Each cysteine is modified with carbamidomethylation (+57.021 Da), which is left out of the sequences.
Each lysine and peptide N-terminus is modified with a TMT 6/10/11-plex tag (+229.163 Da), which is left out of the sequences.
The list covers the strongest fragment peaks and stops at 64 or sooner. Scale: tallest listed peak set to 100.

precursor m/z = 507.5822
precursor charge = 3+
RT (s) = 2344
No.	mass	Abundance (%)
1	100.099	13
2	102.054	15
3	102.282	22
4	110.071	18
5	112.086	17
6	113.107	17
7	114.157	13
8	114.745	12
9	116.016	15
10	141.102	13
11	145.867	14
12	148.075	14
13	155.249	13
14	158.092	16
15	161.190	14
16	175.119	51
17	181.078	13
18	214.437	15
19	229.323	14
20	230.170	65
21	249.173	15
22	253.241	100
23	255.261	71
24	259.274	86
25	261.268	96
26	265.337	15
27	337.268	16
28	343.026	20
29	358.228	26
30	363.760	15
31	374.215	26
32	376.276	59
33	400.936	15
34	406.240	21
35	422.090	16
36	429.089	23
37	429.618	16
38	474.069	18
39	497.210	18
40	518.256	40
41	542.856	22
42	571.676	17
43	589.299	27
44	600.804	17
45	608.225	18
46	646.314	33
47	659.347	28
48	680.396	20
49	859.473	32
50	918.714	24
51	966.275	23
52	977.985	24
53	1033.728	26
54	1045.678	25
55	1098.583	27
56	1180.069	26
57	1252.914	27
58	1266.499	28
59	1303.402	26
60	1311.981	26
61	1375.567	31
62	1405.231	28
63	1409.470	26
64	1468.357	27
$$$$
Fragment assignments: 175.12 y1 +R | 374.22 y3 +QA | 659.35 y6 +DAV | 358.23 b1 +Q | 518.26 b2 +C | 589.30 b3 +A | 646.31 b4 +G | 158.09 y1-NH3 | 102.05 immonium E | 112.09 immonium R-NH3 | 230.17 cleaved tag
Call: QCAGSEDAVQAR - strong
Chemical formula: C57[13C]4H102N19[15N]O23S | Theoretical neutral mass: 1519.7252 Da | Share of listed intensity explained: 20% | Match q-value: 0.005 | Precursor neutral mass: 1519.725 Da | Order not shown by the fragments: S5-E6, D7-V9, Q10-A11

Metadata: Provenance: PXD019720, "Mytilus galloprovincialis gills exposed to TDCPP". Material from Mytilus galloprovincialis was analysed. Experimental condition: run type: fraction series; material: gills; mixed conditions: control, solvent control (acetone) and TDCPP 10 µg/L at 7 and 28 days; extract: high pH reversed-phase peptide fraction; fraction: fraction 1. Protease for the digest: trypsin. The mass spectrometer used for acquisition was LTQ Orbitrap Elite.